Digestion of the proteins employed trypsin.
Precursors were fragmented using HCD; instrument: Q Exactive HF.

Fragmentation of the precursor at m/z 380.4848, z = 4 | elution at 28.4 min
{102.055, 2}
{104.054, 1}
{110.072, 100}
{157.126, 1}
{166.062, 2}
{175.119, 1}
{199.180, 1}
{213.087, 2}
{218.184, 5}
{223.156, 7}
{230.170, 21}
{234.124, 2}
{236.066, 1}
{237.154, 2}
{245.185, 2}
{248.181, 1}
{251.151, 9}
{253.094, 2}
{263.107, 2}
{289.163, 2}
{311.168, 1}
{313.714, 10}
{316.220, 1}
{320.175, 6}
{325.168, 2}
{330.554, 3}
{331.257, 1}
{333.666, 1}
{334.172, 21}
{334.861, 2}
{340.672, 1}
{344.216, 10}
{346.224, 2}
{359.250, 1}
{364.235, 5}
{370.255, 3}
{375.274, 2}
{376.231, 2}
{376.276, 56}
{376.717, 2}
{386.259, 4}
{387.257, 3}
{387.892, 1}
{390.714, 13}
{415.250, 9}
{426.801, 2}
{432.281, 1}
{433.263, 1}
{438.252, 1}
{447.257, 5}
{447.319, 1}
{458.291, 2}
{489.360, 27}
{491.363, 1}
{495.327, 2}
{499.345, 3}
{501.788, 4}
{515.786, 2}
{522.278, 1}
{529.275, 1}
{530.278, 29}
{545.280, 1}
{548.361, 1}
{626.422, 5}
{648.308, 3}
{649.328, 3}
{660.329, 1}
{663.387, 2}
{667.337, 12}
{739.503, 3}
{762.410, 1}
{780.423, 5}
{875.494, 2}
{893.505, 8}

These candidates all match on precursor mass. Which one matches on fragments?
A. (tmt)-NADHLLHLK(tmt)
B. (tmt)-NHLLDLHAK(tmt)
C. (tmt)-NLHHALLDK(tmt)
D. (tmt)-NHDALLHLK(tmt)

A; (tmt)-NADHLLHLK(tmt). The number of matched b and y ions is 20 for A, 3 for B, 2 for C and 16 for D.

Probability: 99%
Explained peaks:
110.072 Imm-H
376.276 y1
530.278 b3
489.360 y2
334.172 b4(2+)
230.170 whole tag
390.714 b5(2+)
667.337 b4
313.714 y3(2+)
344.216 b1
415.250 b2
251.151 internal HL
893.505 b6
223.156 internal HL-CO
780.423 b5
626.422 y3
447.257 b6(2+)
364.235 internal HLL
387.257 a2
649.328 b4-H2O
370.255 y4(2+)
739.503 y4
330.554 y6(3+)
495.327 y6(2+)
325.168 b4-H2O(2+)
245.185 y2(2+)
515.786 b7(2+)
875.494 b6-H2O
426.801 y5(2+)
376.231 precursor-NH3(4+)
253.094 internal DH
438.252 b6-H2O(2+)
316.220 a1
762.410 b5-H2O
359.250 y1-NH3